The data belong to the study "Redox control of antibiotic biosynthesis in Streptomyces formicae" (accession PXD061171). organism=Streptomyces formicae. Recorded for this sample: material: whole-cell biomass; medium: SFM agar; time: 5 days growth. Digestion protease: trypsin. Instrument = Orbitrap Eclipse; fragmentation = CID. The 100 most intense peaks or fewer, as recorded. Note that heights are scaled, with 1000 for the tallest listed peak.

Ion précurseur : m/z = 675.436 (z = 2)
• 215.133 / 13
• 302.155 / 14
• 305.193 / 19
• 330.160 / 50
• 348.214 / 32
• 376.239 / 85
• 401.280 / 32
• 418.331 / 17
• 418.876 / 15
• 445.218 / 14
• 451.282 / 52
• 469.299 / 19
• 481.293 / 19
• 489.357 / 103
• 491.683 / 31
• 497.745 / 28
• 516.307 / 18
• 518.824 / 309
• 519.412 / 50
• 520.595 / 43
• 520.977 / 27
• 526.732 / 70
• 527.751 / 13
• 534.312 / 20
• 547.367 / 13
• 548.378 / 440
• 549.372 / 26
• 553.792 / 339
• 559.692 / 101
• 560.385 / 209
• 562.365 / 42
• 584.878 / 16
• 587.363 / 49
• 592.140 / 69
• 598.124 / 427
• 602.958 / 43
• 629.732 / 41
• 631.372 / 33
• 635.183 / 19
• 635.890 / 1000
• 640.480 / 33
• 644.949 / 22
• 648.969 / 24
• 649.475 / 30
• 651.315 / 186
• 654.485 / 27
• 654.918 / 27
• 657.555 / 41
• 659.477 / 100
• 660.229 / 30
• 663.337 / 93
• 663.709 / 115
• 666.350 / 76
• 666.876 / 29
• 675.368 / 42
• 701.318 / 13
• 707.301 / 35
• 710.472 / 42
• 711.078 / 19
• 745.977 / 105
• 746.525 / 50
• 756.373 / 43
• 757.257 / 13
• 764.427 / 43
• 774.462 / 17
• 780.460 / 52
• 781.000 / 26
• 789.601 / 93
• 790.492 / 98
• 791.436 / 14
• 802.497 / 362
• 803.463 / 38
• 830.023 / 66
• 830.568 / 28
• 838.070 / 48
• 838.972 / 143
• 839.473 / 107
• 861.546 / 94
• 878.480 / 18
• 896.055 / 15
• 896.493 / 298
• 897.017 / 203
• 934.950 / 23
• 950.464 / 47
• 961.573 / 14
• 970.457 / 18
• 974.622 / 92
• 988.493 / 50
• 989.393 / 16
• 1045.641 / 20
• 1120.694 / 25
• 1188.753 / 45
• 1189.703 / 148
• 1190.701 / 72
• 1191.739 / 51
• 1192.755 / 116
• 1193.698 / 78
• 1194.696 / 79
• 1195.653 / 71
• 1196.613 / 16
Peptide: [TMTpro]-ALALEPK[TMTpro] (99%)
Chemical formula: C50[13C]14H110N10[15N]4O16 | Share of listed intensity explained: 18% | Stretches of unproven order: L4-E5, P6-K7
Peak identities: 376.239 b(1)+, 548.378 y(2)+, 549.372 y(2)+ isotope, 560.385 b(3)+, 790.492 y(4)+, 802.497 b(5)+, 861.546 y(5)+, 974.622 y(6)+